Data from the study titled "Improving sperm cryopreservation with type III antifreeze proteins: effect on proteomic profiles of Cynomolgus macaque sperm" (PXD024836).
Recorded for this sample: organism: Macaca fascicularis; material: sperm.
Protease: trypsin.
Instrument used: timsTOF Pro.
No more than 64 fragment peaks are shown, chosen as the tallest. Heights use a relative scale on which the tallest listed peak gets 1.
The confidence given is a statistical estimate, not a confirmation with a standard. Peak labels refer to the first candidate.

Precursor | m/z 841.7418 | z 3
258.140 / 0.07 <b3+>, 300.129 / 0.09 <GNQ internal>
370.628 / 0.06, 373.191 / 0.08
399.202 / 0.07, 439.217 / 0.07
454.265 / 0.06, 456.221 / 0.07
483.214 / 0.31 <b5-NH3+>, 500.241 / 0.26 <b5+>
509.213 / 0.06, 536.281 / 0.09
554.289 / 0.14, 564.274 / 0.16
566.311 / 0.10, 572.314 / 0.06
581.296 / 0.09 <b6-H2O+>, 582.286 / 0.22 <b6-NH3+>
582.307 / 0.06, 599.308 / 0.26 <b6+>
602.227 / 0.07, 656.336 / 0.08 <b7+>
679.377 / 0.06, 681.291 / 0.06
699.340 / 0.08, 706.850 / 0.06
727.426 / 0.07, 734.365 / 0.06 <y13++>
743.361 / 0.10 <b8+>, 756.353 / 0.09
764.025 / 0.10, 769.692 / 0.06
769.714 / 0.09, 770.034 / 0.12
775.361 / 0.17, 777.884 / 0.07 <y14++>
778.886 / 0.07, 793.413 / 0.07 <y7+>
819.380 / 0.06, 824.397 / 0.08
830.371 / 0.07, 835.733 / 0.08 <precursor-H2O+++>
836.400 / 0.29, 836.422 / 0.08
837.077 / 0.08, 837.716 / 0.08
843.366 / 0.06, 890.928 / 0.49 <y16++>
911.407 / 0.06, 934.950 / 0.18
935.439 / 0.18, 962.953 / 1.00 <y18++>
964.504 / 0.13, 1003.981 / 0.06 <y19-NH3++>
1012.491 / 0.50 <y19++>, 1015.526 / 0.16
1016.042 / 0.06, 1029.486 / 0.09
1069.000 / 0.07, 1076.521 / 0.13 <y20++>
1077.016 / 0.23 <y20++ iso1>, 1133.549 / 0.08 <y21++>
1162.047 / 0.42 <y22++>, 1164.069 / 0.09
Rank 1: SIGNQVGSPESGHFYGLDLYGGLR
Certainty: high, 90%
Calculated monoisotopic mass: 2522.2190 Da
Precursor mass error: -6.1 ppm
Bond coverage: 10 of 23
Measured neutral mass: 2522.204 Da
Residues whose order the peaks leave open: S1-I2, P9-E10, G12-L17, D18-R24